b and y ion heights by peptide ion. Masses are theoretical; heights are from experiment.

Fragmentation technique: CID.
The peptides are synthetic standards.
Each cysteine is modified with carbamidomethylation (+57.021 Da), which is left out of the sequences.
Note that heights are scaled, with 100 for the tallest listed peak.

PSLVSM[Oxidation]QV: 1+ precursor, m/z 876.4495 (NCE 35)
246.145   3 "y2"
298.176   9 "b3"
393.180   20 "y3"
397.245   34 "b4"
480.212   71 "y4"
484.277   17 "b5"
579.281   27 "y5"
631.312   33 "b6"
692.365   32 "y6"
759.371   100 "b7"
779.397   6 "y7"

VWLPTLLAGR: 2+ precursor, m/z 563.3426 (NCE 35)
232.140   2 "y2"
286.155   46 "b2"
303.178   4 "y3"
364.227   3 "y7^2"
399.239   34 "b3"
416.262   4 "y4"
420.769   19 "y8^2"
496.292   3 "b4"
513.808   6 "y9^2"
529.346   2 "y5"
597.340   1 "b5"
630.393   1 "y6"
710.424   4 "b6"
727.446   100 "y7"
823.508   3 "b7"
840.530   47 "y8"
894.545   6 "b8"

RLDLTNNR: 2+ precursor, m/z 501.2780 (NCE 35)
175.119   6 "y1"
270.192   6 "b2"
289.162   3 "y2"
309.172   1 "y5^2"
385.219   93 "b3"
403.205   2 "y3"
599.351   12 "b5"
617.337   100 "y5"
713.394   13 "b6"
732.363   18 "y6"
827.437   14 "b7"
845.448   21 "y7"

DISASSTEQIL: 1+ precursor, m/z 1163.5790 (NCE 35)
662.299   1 "b7"
690.367   1 "y6"
777.399   2 "y7"
791.342   6 "b8"
848.436   2 "y8"
919.400   22 "b9"
935.468   5 "y9"
1032.484   100 "b10"
1048.552   1 "y10"

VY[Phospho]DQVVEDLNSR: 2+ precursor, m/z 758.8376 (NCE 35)
262.151   4 "y2"
343.105   12 "b2"
376.194   11 "y3"
458.132   13 "b3"
489.278   12 "y4"
586.191   31 "b4"
604.305   32 "y5"
685.259   57 "b5"
709.303   5 "y11^2"
733.348   69 "y6"
784.328   24 "b6"
832.416   100 "y7"
913.370   14 "b7"
931.484   24 "y8"
1028.397   6 "b8"
1059.543   8 "y9"
1141.481   8 "b9"
1174.570   16 "y10"
1255.524   5 "b10"
1342.556   2 "b11"

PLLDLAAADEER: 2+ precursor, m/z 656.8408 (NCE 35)
211.144   15 "b2"
304.162   10 "y2"
324.228   16 "b3"
433.204   14 "y3"
437.717   5 "y8^2"
439.255   65 "b4"
495.230   2 "y9^2"
548.231   45 "y4"
551.772   6 "y10^2"
552.339   40 "b5"
608.314   18 "y11^2"
619.268   74 "y5"
623.376   48 "b6"
690.305   93 "y6"
694.413   24 "b7"
761.342   100 "y7"
765.451   21 "b8"
874.427   47 "y8"
880.477   13 "b9"
989.453   54 "y9"
1009.520   10 "b10"
1102.537   70 "y10"
1138.563   3 "b11"
1215.622   6 "y11"

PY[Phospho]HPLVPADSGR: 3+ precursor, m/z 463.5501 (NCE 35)
175.119   2 "y1"
301.648   78 "y6^2"
319.172   4 "y3"
344.646   26 "b5^2"
351.182   13 "y7^2"
394.181   100 "b6^2"
434.199   5 "y4"
442.707   3 "b7^2"
456.251   7 "y9^2"
478.149   6 "b3"
505.237   6 "y5"
535.739   5 "b9^2"
602.289   68 "y6"
688.285   13 "b5"
701.358   6 "y7"
787.354   31 "b6"

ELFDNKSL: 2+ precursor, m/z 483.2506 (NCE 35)
219.134   20 "y2"
231.140   3 "y4^2"
243.134   20 "b2"
347.229   36 "y3"
362.187   72 "y6^2"
390.202   8 "b3"
417.703   100 "b7^2"
418.729   16 "y7^2"
461.272   49 "y4"
505.229   5 "b4"
576.299   61 "y5"
723.367   62 "y6"
747.367   7 "b6"
834.399   18 "b7"

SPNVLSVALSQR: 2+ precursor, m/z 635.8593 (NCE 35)
185.092   2 "b2"
299.135   11 "b3"
303.178   9 "y2"
380.719   8 "y7^2"
390.210   59 "y3"
398.203   47 "b4"
486.795   3 "y9^2"
503.294   42 "y4"
511.287   39 "b5"
543.817   5 "y10^2"
574.331   62 "y5"
592.343   15 "y11^2"
598.320   14 "b6"
673.399   30 "y6"
697.388   10 "b7"
760.431   90 "y7"
768.425   12 "b8"
873.515   100 "y8"
881.509   18 "b9"
968.541   4 "b10"
972.584   9 "y9"
1086.627   6 "y10"
1096.600   2 "b11"

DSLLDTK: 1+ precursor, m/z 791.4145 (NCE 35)
248.160   45 "y2"
316.150   27 "b3"
363.187   37 "y3"
429.234   20 "b4"
476.271   31 "y4"
544.261   14 "b5"
589.356   17 "y5"
645.309   30 "b6"
676.388   100 "y6"

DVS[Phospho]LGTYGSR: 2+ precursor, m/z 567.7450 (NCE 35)
175.119   7 "y1"
215.103   24 "b2"
262.151   15 "y2"
319.172   26 "y3"
320.656   7 "y6^2"
377.198   2 "y7^2"
382.101   19 "b3"
460.697   21 "y8^2"
482.236   32 "y4"
495.185   6 "b4"
510.232   80 "y9^2"
552.207   8 "b5"
583.283   16 "y5"
640.305   100 "y6"
653.254   3 "b6"
753.389   12 "y7"
816.318   4 "b7"
873.339   7 "b8"
920.387   76 "y8"
960.371   3 "b9"